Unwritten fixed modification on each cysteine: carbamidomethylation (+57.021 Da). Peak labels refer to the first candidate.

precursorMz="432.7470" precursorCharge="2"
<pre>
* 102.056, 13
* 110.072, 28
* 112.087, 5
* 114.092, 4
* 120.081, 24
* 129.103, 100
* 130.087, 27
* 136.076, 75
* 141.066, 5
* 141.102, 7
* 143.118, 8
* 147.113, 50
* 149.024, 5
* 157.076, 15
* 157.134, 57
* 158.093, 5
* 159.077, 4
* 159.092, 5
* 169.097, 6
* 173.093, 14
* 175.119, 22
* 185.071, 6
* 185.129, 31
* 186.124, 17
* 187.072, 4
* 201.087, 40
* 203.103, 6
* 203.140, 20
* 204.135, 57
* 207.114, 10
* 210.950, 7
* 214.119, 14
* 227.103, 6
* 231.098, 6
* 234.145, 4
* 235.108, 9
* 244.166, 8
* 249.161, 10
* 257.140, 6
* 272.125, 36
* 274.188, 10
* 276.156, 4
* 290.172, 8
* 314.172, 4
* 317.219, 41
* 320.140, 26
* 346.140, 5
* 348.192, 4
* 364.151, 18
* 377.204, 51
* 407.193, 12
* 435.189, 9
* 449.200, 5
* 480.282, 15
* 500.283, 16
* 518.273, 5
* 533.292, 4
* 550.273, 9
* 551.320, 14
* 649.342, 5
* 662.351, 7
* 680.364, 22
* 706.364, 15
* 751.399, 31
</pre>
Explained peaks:
ion	m/z
E immonium	102.06
y1-H2O+	129.10
y1-NH3+	130.09
Y immonium	136.08
y1+	147.11
a2+	157.13
b2+	185.13
y2-H2O+	186.12
y2+	204.14
internal AEA	272.13
b3+	314.17
y3+	317.22
internal EAY-H2O	346.14
internal AYL	348.19
internal EAY	364.15
internal AEAY	435.19
y4+	480.28
y5+	551.32
y6-H2O+	662.35
y6+	680.36
y7+	751.40
Possible sequences:
  IAEAYLGK - 0.99
Modifications: none
Theoretical neutral mass: 863.4753 Da
Cleavages seen: 7 of 7
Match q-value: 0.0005
Neutral mass: 863.479 Da
Order taken from the database: none

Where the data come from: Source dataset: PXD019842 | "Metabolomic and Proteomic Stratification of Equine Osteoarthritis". Taxon: Equus caballus. Sample conditions: material: synovial fluid; extract: ProteoMiner depleted. Protein digestion was performed with trypsin. Which instrument? Q Exactive.